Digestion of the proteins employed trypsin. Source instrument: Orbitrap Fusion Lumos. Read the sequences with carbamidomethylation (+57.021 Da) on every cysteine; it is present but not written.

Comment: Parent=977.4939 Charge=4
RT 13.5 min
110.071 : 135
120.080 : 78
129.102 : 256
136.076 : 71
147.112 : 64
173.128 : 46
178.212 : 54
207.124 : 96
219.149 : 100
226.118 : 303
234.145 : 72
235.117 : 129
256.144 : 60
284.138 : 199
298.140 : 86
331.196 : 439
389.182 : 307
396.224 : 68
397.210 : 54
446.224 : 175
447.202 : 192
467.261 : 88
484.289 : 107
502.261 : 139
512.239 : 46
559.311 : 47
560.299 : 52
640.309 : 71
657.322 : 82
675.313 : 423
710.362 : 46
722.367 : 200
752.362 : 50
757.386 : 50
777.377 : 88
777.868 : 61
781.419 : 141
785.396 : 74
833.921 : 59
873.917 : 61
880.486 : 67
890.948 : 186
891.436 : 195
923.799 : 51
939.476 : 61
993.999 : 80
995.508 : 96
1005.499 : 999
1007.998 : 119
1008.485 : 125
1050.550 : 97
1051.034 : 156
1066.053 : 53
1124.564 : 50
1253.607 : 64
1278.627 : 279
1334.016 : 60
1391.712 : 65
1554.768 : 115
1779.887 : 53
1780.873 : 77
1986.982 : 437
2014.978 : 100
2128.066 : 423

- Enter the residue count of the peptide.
  Residue count: 35.

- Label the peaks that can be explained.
  y1 147.112 | y2 234.145 | y3 331.196 | y4 446.224 | y5 559.311 | y6 722.367 | y8 1005.499 | y11 1278.627 | y12 1391.712 | y13 1554.768 | y15 1779.887 | y20 3+ 785.396 | b5 484.289 | b8 781.419 | b9 880.486 | b10 995.508 | b11 1124.564 | b12 1253.607 | b15 2+ 777.377 | b16 2+ 833.921 | b17 1780.873 | b17 2+ 890.948 | b18 2+ 939.476 | b19 2014.978 | b19 2+ 1007.998 | b20 2128.066 | y1-H2O 129.102 | y7-NH3 891.436 | b4-NH3 396.224 | b5-NH3 467.261 | a19 1986.982 | int(PH-CO) 207.124 | int(PQ) 226.118 | int(PH) 235.117 | int(PW-CO) 256.144 | int(PW) 284.138 | int(PAE) 298.140 | int(PQY) 389.182 | int(PAEV) 397.210 | int(PWY) 447.202 | int(PAEVD) 512.239 | int(PWYID) 675.313 | imm. H 110.071 | imm. Y 136.076

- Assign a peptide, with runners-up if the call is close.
  KLGNAPAEVDEEGKDINPHIPQYISSVPWYIDPSK
ID confidence: firm, 99%

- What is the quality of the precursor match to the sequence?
  Using the theoretical m/z of 977.4942, one obtains an error of -0.3 ppm.

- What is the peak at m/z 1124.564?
  At m/z 1124.564 the ion is b11, which denotes the first 11 residues (KLGNAPAEVDE), charge 1+.

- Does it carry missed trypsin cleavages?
  2 (after K1 and K14).

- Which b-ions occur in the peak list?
  b5, b8, b9, b10, b11, b12, b15, b16, b17, b18, b19 and b20.